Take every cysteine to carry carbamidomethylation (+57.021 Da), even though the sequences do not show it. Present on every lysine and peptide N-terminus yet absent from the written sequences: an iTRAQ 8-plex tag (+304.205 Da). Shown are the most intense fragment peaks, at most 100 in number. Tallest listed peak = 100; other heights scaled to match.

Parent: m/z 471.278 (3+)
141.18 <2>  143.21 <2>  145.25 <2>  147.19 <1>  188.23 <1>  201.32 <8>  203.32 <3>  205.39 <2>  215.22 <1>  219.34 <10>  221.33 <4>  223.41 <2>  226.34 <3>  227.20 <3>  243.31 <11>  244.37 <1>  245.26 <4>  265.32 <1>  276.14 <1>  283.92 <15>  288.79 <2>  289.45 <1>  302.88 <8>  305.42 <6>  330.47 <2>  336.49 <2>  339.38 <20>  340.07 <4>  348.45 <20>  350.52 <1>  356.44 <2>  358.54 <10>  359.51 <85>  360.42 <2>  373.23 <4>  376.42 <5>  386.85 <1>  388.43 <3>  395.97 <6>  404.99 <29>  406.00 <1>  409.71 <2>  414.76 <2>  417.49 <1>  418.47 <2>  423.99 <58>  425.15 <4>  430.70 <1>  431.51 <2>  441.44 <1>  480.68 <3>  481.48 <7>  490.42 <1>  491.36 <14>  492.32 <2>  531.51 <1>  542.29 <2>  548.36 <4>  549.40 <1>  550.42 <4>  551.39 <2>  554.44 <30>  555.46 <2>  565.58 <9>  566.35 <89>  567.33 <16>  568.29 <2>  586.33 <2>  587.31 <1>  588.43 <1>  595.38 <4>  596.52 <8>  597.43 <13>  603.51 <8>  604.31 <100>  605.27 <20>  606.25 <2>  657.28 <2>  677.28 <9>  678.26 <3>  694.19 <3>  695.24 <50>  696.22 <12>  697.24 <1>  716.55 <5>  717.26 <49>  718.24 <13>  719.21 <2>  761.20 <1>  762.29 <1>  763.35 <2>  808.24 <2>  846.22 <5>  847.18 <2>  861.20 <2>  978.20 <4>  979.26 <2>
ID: ADILEDK
Match confidence: 95%
Modified residues: only the fixed ones; Chemical formula: C48[13C]14H106N14[15N]2O20; Monoisotopic mass: 1410.8180 Da; Bonds covered: 4 of 6; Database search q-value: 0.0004; Residues whose order the peaks leave open: A1-D2, D6-K7
Assignments: b3 (604.31), y2 (566.35), b4 2+ (359.51), b5 2+ (423.99), y3 (695.24), b4 (717.26), y4 2+ (404.99), b3 isotope (605.27), y2 isotope (567.33), y2 2+ (283.92), b2 (491.36), b4 isotope (718.24), y3 isotope (696.22), y3-H2O (677.28), b3 2+ (302.88), y2-H2O (548.36), y3-H2O isotope (678.26), b2 isotope (492.32), y2-H2O isotope (549.40)

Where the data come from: Derived from Rattus rattus. The protein sample was treated with trypsin for digestion. Acquired on LTQ Orbitrap Velos with CID. Fragment masses are of low resolution, good to about 0.5 m/z.